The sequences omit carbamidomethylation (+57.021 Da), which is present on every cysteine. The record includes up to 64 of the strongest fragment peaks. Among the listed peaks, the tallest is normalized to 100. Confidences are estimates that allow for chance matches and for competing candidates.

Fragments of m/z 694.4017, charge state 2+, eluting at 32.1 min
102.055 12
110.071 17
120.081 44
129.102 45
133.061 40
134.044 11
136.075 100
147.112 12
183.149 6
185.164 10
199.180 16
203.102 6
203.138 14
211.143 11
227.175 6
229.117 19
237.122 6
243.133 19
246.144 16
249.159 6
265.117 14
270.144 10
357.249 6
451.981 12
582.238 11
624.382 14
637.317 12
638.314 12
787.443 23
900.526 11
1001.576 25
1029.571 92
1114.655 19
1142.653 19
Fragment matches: 133.061: y1, 246.144: y2, 624.382: b6, 787.443: b7, 900.526: b8, 1029.571: b9, 1142.653: b10, 229.117: y2-NH3, 1001.576: a9, 1114.655: a10, 183.149: PI-CO internal, 199.180: LL-CO internal, 211.143: PI internal, 227.175: LL internal, 237.122: TY-CO internal, 243.133: LE internal, 265.117: TY internal, 102.055: imm E, 136.075: imm Y
Rank 1: GRVPITYLELLN (prob. 0.99)
Elemental formula: C64H106N16O18
Calculated mass: 1386.7871 Da
Error: +1.3 ppm
Cleavages seen: 6 of 11
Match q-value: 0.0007
Order not shown by the fragments: G1-T6

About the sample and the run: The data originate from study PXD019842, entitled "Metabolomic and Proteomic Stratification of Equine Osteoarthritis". Sampled organism(s): Equus caballus. The sample: material: synovial fluid; extract: ProteoMiner depleted. The peptides result from digestion with trypsin. The mass spectrometer used for acquisition was Q Exactive.